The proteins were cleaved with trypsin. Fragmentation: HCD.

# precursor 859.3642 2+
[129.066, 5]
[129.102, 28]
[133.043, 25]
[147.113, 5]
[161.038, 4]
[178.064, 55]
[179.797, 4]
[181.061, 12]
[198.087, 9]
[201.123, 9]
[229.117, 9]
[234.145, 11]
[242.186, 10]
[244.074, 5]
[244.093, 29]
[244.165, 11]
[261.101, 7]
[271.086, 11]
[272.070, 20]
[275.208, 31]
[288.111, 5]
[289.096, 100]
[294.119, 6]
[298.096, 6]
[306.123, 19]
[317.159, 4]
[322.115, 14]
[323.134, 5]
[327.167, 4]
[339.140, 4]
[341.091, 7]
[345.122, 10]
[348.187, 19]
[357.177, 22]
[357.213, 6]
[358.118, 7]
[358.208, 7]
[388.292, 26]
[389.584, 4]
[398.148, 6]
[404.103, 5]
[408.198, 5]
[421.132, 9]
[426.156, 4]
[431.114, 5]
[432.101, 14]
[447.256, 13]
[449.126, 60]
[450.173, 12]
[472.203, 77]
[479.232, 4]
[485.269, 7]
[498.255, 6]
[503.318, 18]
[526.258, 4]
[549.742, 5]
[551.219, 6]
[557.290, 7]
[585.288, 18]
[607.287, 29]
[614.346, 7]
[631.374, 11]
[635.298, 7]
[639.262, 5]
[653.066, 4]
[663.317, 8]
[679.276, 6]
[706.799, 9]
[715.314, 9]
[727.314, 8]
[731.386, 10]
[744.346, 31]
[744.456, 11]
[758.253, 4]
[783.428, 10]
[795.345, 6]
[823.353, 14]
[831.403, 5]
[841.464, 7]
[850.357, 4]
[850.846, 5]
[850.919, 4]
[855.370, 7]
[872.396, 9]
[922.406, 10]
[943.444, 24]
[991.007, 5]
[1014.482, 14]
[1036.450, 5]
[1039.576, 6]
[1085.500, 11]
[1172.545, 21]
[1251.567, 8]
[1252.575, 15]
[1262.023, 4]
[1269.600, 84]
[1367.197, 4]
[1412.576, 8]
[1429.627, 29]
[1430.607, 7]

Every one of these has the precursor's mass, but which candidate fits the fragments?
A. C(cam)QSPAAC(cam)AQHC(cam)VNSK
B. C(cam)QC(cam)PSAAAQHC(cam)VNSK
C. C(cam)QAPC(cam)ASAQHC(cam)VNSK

B: C(cam)QC(cam)PSAAAQHC(cam)VNSK. Matched b and y ion counts: 11 for A, 16 for B and 11 for C.

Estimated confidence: 0.99
What each peak is:
m/z 289.096: b2
m/z 1269.600: y12
m/z 449.126: b3
m/z 744.346: y6
m/z 1429.627: y13
m/z 607.287: y5
m/z 129.102: y1-H2O
m/z 133.043: a1
m/z 943.444: y8
m/z 1172.545: y11
m/z 272.070: b2-NH3
m/z 348.187: y3
m/z 1252.575: y12-NH3
m/z 432.101: b3-NH3
m/z 1014.482: y9
m/z 447.256: y4
m/z 271.086: b2-H2O
m/z 234.145: y2
m/z 345.122: int C(cam)PS
m/z 421.132: a3
m/z 706.799: y13-NH3++
m/z 715.314: y13++
m/z 872.396: y7
m/z 727.314: y6-NH3
m/z 261.101: a2
m/z 635.298: y12++
m/z 855.370: y7-NH3
m/z 298.096: int HC(cam)
m/z 408.198: int AAQH
m/z 431.114: b3-H2O
m/z 147.113: y1
m/z 850.846: precursor-NH3++
m/z 426.156: int QHC(cam)
m/z 758.253: b7-NH3
m/z 327.167: int PSAA
m/z 850.357: precursor-H2O++
m/z 526.258: int PSAAAQ